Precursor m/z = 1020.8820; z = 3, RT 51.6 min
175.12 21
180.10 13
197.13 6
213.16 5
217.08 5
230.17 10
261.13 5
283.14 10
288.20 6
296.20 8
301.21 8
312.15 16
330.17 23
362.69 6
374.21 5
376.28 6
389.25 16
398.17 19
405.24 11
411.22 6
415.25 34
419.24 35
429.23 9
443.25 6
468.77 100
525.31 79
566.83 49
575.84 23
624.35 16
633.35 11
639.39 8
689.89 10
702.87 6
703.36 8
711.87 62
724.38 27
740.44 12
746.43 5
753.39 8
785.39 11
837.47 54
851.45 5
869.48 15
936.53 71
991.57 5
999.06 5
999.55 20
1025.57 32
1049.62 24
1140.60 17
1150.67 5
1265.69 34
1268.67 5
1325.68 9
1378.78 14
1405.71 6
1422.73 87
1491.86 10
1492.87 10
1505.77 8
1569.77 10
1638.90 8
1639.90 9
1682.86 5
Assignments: {"y1 +R": 175.12, "y2 +I": 288.20, "y3 +T": 389.25, "y5 +IH": 639.39, "y6 +T": 740.44, "y7 +E": 869.48, "y9 +GV": 1025.57, "y10 +D": 1140.60, "y11 +Q": 1268.67, "y12 +G": 1325.68, "y13 +P": 1422.73, "y13++": 711.87, "y14 +M(ox)": 1569.77, "y14++": 785.39, "y15 +I": 1682.86, "b1 +(tmt)-A": 301.21, "b2 +N": 415.25, "b5 +PPD": 724.38, "b6 +I": 837.47, "b7 +V": 936.53, "b8 +I": 1049.62, "b9 +T": 1150.67, "b10 +D": 1265.69, "b11 +I": 1378.78, "b12 +I": 1491.86, "b13 +M(ox)": 1638.90, "y13-NH3": 1405.71, "y13-H2O++": 702.87, "y13-NH3++": 703.36, "y14-CH4SO": 1505.77, "y14-CH4SO++": 753.39, "precursor-CH4SO+++": 999.55, "internal IV": 213.16, "internal TD": 217.08, "internal IM(ox)": 261.13, "internal PGQ": 283.14, "internal ITD-H2O": 312.15, "internal ITD": 330.17, "internal IIM(ox)": 374.21, "internal PGQD": 398.17, "internal VITD": 429.23, "internal ITDI": 443.25, "whole tag": 230.17, "b12 isotope": 1492.87, "b13 isotope": 1639.90}
Suggested sequence: (tmt)-ANPPDIVITDIIM(ox)PGQDGVETIHTIR
Estimated confidence: 99%
Lower-ranked matches: none in contention
Intensity explained: 67%
Bonds covered: 21 of 25
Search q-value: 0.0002
Residues the ladder does not order: P3-D5, G18-V19, I22-H23

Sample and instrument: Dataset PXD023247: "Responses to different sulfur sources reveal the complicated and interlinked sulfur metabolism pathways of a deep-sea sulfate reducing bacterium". The sample was obtained from Oceanidesulfovibrio marinus. Sample conditions: run type: fraction series; strain: CS1; material: cells. Proteins were digested with trypsin. Instrument: Q Exactive Plus, HCD.